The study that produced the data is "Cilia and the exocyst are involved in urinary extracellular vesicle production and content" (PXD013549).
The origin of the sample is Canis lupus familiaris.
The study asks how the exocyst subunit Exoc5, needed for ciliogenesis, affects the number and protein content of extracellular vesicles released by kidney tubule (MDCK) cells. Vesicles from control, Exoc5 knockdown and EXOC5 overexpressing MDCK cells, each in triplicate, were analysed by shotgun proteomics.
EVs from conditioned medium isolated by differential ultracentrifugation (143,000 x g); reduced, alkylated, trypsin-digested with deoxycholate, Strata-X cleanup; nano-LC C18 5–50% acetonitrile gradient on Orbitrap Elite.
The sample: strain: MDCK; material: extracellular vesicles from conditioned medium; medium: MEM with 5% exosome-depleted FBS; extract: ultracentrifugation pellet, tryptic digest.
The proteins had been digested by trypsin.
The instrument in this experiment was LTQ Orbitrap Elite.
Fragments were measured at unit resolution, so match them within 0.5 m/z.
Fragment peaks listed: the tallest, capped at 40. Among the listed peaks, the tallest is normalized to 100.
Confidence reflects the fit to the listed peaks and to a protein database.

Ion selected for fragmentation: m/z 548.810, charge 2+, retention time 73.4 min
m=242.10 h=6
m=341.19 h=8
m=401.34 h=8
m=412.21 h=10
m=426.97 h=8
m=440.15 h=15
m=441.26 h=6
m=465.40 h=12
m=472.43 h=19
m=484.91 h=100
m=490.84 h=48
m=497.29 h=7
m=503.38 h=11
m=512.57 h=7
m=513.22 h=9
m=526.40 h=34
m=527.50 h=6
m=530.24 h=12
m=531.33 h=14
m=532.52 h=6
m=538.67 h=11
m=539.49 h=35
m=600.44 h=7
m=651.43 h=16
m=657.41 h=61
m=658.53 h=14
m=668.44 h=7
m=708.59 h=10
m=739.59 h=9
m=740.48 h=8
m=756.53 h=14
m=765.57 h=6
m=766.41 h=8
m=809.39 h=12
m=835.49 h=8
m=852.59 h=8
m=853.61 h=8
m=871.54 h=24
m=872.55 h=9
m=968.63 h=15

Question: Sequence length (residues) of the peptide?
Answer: Peptide length = 10 residues.

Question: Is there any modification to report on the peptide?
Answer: The answer is yes: carbamidomethylation on the N-terminus.

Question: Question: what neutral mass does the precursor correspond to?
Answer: M = (m/z − 1.00728) × 2 = 1095.605 Da.

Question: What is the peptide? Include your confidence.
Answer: [Carbamidomethyl]-APDVGQALLR (85%)

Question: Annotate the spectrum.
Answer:
  341.19 b3
  401.34 y3
  412.21 a4
  440.15 b4
  441.26 b4 M+1
  472.43 y4
  484.91 y9 2+
  497.29 b5
  539.49 parent-H2O 2+
  600.44 y5
  657.41 y6
  658.53 y6 M+1
  668.44 a7
  756.53 y7
  809.39 b8
  871.54 y8
  872.55 y8 M+1
  968.63 y9